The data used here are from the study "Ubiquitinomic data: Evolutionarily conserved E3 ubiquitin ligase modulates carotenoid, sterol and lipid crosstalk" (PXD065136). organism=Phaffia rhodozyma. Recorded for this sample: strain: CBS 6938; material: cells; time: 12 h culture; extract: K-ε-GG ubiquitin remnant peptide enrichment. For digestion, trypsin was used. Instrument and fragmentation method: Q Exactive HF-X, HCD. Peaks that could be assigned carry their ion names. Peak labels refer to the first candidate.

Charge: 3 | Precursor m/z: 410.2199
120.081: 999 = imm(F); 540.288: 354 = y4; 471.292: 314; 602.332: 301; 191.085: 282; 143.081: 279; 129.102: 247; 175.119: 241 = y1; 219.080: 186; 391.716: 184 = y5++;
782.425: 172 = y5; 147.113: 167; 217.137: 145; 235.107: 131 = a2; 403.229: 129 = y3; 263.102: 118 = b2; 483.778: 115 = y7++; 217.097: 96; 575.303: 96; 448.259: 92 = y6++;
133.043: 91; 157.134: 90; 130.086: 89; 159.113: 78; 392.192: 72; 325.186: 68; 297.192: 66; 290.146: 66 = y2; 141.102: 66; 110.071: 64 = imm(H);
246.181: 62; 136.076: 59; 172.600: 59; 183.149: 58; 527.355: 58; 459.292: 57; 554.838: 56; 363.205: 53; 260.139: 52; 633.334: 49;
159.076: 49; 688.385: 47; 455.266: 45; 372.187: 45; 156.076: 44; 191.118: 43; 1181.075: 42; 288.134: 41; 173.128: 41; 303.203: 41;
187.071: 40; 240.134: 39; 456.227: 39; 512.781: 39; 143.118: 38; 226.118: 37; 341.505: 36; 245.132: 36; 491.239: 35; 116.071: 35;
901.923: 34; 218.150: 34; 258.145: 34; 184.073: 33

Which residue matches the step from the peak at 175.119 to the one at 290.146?
The residue mass of aspartate (D) is 115.027, which matches the gap of 115.027.

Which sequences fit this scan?
FDAIK(+114.04)HIDR
Probability: 0.99